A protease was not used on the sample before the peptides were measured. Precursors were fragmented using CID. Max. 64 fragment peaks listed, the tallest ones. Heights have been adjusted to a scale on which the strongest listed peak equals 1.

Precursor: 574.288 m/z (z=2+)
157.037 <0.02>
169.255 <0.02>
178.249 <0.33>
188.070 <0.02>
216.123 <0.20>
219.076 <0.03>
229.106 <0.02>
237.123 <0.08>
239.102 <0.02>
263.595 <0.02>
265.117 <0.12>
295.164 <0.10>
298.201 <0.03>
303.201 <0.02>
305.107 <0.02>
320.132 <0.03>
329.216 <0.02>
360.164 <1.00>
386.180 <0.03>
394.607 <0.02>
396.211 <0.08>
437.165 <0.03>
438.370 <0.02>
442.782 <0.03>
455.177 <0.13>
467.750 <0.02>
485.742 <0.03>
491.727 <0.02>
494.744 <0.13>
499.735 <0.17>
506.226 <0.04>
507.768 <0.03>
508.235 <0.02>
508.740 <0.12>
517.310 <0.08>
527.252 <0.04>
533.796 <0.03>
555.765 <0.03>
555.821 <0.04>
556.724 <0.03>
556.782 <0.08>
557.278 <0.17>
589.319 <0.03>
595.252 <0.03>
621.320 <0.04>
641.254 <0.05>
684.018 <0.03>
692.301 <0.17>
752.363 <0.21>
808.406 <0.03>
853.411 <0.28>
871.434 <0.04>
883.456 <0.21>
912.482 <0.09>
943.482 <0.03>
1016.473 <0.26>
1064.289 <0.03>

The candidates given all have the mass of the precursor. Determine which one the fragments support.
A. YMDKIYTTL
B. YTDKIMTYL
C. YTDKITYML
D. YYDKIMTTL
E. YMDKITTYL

Chosen: B (YTDKIMTYL).

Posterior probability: 99%
Peaks accounted for: 237.123 a2 | 265.117 b2 | 295.164 y2 | 396.211 y3 | 499.735 b8-H2O^2 | 508.235 b4 | 508.740 b8^2 | 527.252 y4 | 621.320 b5 | 752.363 b6 | 853.411 b7 | 883.456 y7 | 1016.473 b8